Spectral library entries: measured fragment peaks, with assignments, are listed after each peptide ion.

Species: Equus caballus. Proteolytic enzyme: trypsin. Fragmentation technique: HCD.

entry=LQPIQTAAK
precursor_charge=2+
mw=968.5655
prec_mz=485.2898
	(141.066;8)
	(147.113;34) y1
	(155.081;28)
	(166.061;35)
	(173.092;7)
	(173.128;23)
	(175.119;11)
	(183.149;31)
	(186.124;8)
	(187.054;11)
	(201.123;14) y2-NH3
	(204.080;45)
	(204.134;29)
	(208.097;28)
	(211.144;14)
	(212.103;8)
	(218.150;12) y2
	(225.123;33) b2-NH3
	(228.113;33)
	(230.113;9)
	(232.075;16)
	(234.146;12)
	(237.123;10)
	(242.150;35) b2
	(249.159;13)
	(273.134;38)
	(283.143;9)
	(284.103;49)
	(289.185;9) y3
	(291.167;18)
	(301.129;78)
	(318.145;42)
	(321.177;18)
	(339.203;40) b3
	(351.202;29)
	(362.204;12)
	(364.719;11) y7²⁺
	(372.186;7) int. QTAA
	(390.235;24) y4
	(422.242;10)
	(434.260;7)
	(437.218;20)
	(440.250;14) int. PIQT
	(465.209;7)
	(473.236;8)
	(491.245;14)
	(493.277;15)
	(500.282;11) y5-H2O
	(501.270;16) y5-NH3
	(505.299;8)
	(511.287;17) int. PIQTA
	(514.268;7)
	(518.293;20) y5
	(571.288;10)
	(582.327;13) int. PIQTAA
	(604.330;10)
	(605.333;13)
	(606.342;16)
	(631.376;17) y6
	(668.340;45)
	(728.431;100) y7
	(737.384;11)
	(768.396;17)
	(869.448;8)
Reliability: 0.99

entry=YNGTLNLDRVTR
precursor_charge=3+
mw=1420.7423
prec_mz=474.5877
	(143.118;8)
	(147.044;12)
	(147.113;16)
	(155.081;4)
	(155.118;3)
	(158.092;11) y1-NH3
	(159.076;5) int. GT
	(159.092;8)
	(169.133;3)
	(173.129;7) int. VT-CO
	(175.119;45) y1
	(183.112;7) int. VT-H2O
	(185.165;5)
	(187.108;11)
	(187.144;5) int. TL-CO
	(197.128;7) int. TL-H2O
	(199.181;5)
	(200.139;16) int. LN-CO
	(201.123;14) int. VT
	(203.055;7)
	(215.139;8) int. TL
	(220.081;3)
	(223.156;7)
	(226.118;6)
	(228.135;11) int. LN
	(233.092;22)
	(234.146;5)
	(244.166;5)
	(251.149;5)
	(254.149;4)
	(255.109;5)
	(260.113;100)
	(261.087;7) b2-NH3
	(261.155;6)
	(266.172;31) y4²⁺
	(271.176;5)
	(276.167;5) y2
	(278.115;5) b2
	(288.204;13)
	(361.199;8)
	(375.234;9) y3
	(437.249;9) y7²⁺
	(485.277;6) y8-NH3²⁺
	(493.790;27) y8²⁺
	(514.307;9) y4-NH3
	(531.335;6) y4
	(536.297;8)
	(544.314;8) y9²⁺
	(550.294;7)
	(550.810;7)
	(563.815;5) y10-H2O²⁺
	(571.819;17)
	(572.826;54) y10²⁺
	(585.815;16)
	(587.351;15)
	(612.324;11)
	(621.334;35) y11-NH3²⁺
	(628.414;5)
	(629.337;10) y5-NH3
	(629.846;38) y11²⁺
	(742.422;9) y6-NH3
	(834.427;5)
	(856.463;19) y7-NH3
	(969.547;6) y8-NH3
Reliability: 0.99

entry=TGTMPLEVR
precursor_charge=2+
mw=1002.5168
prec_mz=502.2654
	(141.102;70)
	(143.118;12)
	(147.113;16)
	(159.077;20) b2
	(159.092;41)
	(159.113;7)
	(165.055;25)
	(170.060;7)
	(175.120;17) y1
	(182.081;26)
	(183.150;9)
	(187.088;15)
	(187.108;6)
	(195.089;10)
	(211.145;6)
	(214.120;8)
	(221.104;7)
	(221.129;22)
	(227.155;6)
	(233.129;8)
	(239.114;38)
	(242.114;18) b3-H2O
	(247.129;11)
	(249.124;6)
	(258.099;26)
	(260.124;26) b3
	(260.197;11)
	(261.123;13)
	(272.176;23)
	(274.188;24) y2
	(275.125;90)
	(297.156;14)
	(307.187;12) y5²⁺
	(314.136;28)
	(324.145;39)
	(329.153;6)
	(340.147;10)
	(340.190;9) int. PLE
	(375.199;7)
	(376.171;10)
	(388.703;7)
	(403.230;6) y3
	(404.167;9)
	(437.230;25)
	(443.191;12)
	(461.205;24)
	(516.315;9) y4
	(520.316;16)
	(542.297;6)
	(544.241;6)
	(546.294;8)
	(549.246;31)
	(562.253;9)
	(567.258;20)
	(596.342;7) y5-NH3
	(613.368;100) y5
	(657.332;7)
	(686.303;10)
	(704.312;10)
	(730.377;6)
	(731.373;7)
	(744.411;18) y6
	(845.458;6) y7
	(902.478;7) y8
Reliability: 0.99

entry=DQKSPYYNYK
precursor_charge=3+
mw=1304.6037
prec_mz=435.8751
	(140.082;16)
	(143.118;10)
	(145.097;10)
	(147.113;48) y1
	(156.077;7)
	(157.109;48)
	(171.113;15)
	(173.092;6)
	(175.119;21)
	(181.061;7)
	(183.149;29)
	(185.092;10)
	(185.165;12)
	(198.124;10)
	(199.181;19)
	(210.160;13)
	(211.145;15)
	(216.135;7)
	(225.171;100)
	(226.083;10) b2-H2O
	(226.118;15)
	(227.067;11) b2-NH3
	(232.112;6)
	(233.093;16)
	(233.128;17)
	(240.135;13)
	(242.198;32)
	(244.093;21) b2
	(244.165;7)
	(250.119;36)
	(253.166;20)
	(256.129;6)
	(261.087;10)
	(261.121;10)
	(264.643;7)
	(270.192;50)
	(271.174;36)
	(278.114;69)
	(279.170;13)
	(288.203;91)
	(292.164;7) y2-H2O
	(299.138;11)
	(309.156;11)
	(310.176;64) y2
	(327.133;8)
	(327.167;6)
	(337.151;12)
	(354.177;10) b3-H2O
	(357.253;7)
	(372.190;12) b3
	(407.195;27) y3-NH3
	(418.245;94)
	(423.198;10)
	(424.225;40)
	(441.219;16)
	(442.196;7) b4-NH3
	(459.220;35) b4
	(556.274;9) b5
	(570.257;9) y4-NH3
	(587.283;70) y4
	(750.347;18) y5
	(804.367;8)
	(847.399;15) y6
	(875.411;7)
Reliability: 0.99

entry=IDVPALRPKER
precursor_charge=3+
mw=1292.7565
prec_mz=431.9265
	(141.103;15) int. PA-CO
	(143.118;4)
	(147.113;17)
	(157.109;5) y1-H2O
	(157.133;6) int. AL-CO
	(158.093;4) y1-NH3
	(159.091;3)
	(169.097;20) int. PA
	(169.134;12) int. VP-CO
	(170.061;2)
	(173.129;5)
	(175.119;50) y1
	(183.113;12)
	(185.129;3) int. AL
	(185.165;4)
	(187.108;19)
	(197.129;6) int. VP
	(201.123;22) a2
	(204.135;3)
	(208.953;10)
	(210.951;13)
	(213.087;3)
	(215.139;3)
	(226.156;5) int. PK
	(229.118;31) b2
	(244.166;5)
	(251.151;3)
	(260.197;3)
	(275.208;3)
	(282.182;6) int. PAL
	(322.867;4) y8³⁺
	(341.220;13)
	(399.752;3) y6²⁺
	(414.270;4)
	(421.255;6)
	(426.755;4) y7-NH3²⁺
	(435.270;16) y7²⁺
	(438.285;8) int. PALR
	(453.781;6)
	(466.771;8)
	(475.283;42) y8-NH3²⁺
	(483.796;100) y8²⁺
	(511.300;3) y4-H2O
	(512.284;6) y4-NH3
	(524.820;8) y9-NH3²⁺
	(529.310;30) y4
	(533.331;63) y9²⁺
	(571.320;4)
	(582.330;6) y10-NH3²⁺
	(590.845;35) y10²⁺
	(625.377;4)
	(658.351;4)
	(663.430;4) int. PALRPK
	(666.404;5)
	(668.386;4) y5-NH3
	(738.457;3)
	(764.477;8)
	(771.443;2)
	(781.471;10) y6-NH3
	(792.472;10)
	(809.506;6)
	(810.490;9)
	(852.507;14) y7-NH3
	(891.544;2)
Reliability: 0.99

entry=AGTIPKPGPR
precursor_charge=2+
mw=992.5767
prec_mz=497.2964
	(140.081;1)
	(145.492;1)
	(147.113;8)
	(158.092;2) y1-NH3
	(159.076;2) int. GT
	(167.082;2)
	(168.065;1)
	(169.098;1)
	(169.134;3)
	(173.091;2)
	(173.128;3)
	(175.119;9) y1
	(183.113;1)
	(184.108;7)
	(185.092;3)
	(186.123;1)
	(187.144;5) int. TI-CO
	(192.099;1)
	(197.129;2) int. TI-H2O
	(201.123;6)
	(202.118;2) a3
	(211.109;1)
	(212.103;14) b3-H2O
	(212.139;2)
	(215.141;1) int. TI
	(226.156;13) int. PK
	(230.114;26) b3
	(254.151;2)
	(255.145;6) y2-NH3
	(269.161;2) y5-NH3²⁺
	(270.144;6)
	(297.192;14)
	(311.172;1)
	(315.203;2)
	(325.186;2) b4-H2O
	(326.202;9) y6²⁺
	(360.815;1)
	(366.217;2)
	(371.653;2)
	(409.217;11) y4-NH3
	(417.239;1)
	(426.246;30) y4
	(442.251;2)
	(449.743;2)
	(469.323;3)
	(489.233;1)
	(554.341;3) y5
	(591.361;2)
	(604.324;1)
	(605.330;2)
	(634.368;3) y6-NH3
	(635.352;2)
	(651.393;100) y6
	(669.367;3)
	(697.361;2)
	(764.477;2) y7
	(865.522;2) y8
Reliability: 0.99